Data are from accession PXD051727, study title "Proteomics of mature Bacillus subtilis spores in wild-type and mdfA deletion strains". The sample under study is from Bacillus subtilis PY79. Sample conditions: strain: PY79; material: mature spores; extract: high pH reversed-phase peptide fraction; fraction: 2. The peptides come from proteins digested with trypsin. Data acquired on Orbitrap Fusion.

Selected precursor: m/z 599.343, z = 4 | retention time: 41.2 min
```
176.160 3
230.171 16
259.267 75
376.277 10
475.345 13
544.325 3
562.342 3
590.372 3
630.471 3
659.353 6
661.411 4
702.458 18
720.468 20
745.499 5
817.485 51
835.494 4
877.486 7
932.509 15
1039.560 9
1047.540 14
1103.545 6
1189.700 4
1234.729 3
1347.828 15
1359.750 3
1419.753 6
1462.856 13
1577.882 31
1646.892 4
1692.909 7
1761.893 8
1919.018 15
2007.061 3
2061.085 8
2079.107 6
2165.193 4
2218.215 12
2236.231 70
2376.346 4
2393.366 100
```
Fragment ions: 376.28 is y(1); 475.35 is y(2); 590.37 is y(3); 661.41 is y(4); 877.49 is y(6); 1347.83 is y(8); 1462.86 is y(9); 1577.88 is y(10); 1692.91 is y(11); 702.46 is b(2); 817.49 is b(3); 932.51 is b(4); 1047.54 is b(5); 230.17 is whole tag
Match: [TMT6plex]-K[TMT6plex]DN[Deamidated]N[Deamidated]DIK[TMT6plex]SEADVK[TMT6plex], 0.99
Modifications: a TMT 6/10/11-plex tag on the N-terminus, a TMT 6/10/11-plex tag on K1, deamidation on N3, deamidation on N4, a TMT 6/10/11-plex tag on K7 and a TMT 6/10/11-plex tag on K13
Molecular formula: C92[13C]16H180N20[15N]4O35
Matched intensity: 36%
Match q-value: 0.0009
Order not shown by the fragments: K1-D2, I6-K7, S8-E9